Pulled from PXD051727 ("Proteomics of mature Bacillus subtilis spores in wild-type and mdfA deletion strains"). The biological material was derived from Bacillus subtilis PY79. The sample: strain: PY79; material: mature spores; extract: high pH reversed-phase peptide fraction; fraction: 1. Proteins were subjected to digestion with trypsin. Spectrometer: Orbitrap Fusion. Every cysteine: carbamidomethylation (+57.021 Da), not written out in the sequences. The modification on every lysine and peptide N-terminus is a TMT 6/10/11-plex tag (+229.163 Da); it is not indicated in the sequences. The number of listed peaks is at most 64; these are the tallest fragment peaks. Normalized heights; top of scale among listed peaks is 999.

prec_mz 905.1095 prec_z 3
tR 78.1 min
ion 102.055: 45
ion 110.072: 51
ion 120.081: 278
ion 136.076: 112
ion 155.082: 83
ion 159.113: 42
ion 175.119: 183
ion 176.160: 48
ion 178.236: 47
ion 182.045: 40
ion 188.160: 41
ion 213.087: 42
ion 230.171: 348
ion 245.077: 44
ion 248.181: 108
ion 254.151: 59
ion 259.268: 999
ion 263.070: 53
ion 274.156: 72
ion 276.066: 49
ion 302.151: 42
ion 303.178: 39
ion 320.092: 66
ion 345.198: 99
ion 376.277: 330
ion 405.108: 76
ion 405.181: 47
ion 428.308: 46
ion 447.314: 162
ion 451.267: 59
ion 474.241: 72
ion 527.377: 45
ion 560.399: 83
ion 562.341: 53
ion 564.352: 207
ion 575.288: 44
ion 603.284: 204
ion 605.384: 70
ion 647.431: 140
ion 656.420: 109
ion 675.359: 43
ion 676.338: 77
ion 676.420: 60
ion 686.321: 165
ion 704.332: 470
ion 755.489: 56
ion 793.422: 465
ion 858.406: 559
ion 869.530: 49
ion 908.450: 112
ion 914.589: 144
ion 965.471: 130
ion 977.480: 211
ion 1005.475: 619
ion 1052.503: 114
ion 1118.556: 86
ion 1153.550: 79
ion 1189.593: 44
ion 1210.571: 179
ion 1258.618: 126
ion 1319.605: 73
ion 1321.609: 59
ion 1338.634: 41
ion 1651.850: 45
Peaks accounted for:
y_1: 175.119
y_3: 451.267
y_4: 564.352
y_7: 793.422
y_8: 908.450
y_9: 965.471
y_10: 1052.503
y_11: 1153.550
y_12: 1210.571
y_13: 1338.634
b_1: 345.198
b_2: 474.241
b_3: 603.284
b_4: 704.332
b_6: 858.406
b_7: 1005.475
b_8: 1118.556
b_9: 1189.593
y_13-NH3: 1321.609
b_4-H2O: 686.321
b_10-H2O: 1258.618
a_3: 575.288
a_4: 676.338
a_7: 977.480
internal-PG: 155.082
internal-PGF: 302.151
imm. E: 102.055
imm. F: 120.081
imm. Y: 136.076
intact tag: 230.171
Sequence: DEETPGFLASVQGTSGN[Deamidated]GGDILYR
Assignment confidence: confident, 99%
Formula: C114[13C]4H182N29[15N]O43
Theoretical neutral mass: 2712.3082 Da
Error: -0.5 ppm
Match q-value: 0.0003
Protein: Beta-ketoacyl-[acyl-carrier-protein] synthase III 2 (fabHB, O07600)
Protein positions: 170-193
Organism: Bacillus subtilis
Observed mass: 2712.307 Da
Residues whose order the peaks leave open: P5-G6, S10-V11, G18-D20, L22-Y23